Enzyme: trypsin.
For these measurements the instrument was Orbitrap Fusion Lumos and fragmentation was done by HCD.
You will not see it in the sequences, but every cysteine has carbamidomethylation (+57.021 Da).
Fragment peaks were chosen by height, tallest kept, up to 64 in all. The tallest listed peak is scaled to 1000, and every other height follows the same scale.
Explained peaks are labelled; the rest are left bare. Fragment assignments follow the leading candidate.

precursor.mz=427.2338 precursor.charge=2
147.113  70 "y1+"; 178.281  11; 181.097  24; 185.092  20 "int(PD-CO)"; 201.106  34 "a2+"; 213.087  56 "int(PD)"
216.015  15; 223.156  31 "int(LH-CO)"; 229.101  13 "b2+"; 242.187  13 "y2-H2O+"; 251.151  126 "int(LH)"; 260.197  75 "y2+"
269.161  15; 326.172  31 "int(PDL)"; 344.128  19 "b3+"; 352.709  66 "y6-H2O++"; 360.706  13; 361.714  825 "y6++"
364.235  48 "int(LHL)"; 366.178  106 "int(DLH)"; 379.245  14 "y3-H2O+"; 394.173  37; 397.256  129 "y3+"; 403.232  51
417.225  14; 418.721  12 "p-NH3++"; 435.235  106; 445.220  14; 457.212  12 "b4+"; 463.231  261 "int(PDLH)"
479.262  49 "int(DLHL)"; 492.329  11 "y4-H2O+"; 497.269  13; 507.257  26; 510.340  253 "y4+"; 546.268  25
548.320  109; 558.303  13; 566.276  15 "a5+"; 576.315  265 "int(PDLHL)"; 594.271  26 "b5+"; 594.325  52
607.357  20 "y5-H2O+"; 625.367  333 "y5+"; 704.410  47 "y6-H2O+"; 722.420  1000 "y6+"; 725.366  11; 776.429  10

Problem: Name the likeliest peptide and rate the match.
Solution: MPDLHLK [99%]

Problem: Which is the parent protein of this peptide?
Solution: Neuroblast differentiation-associated protein AHNAK (AHNAK, Q09666, Homo sapiens), residues 4119 to 4125; it is shared, with other genes numbering 1.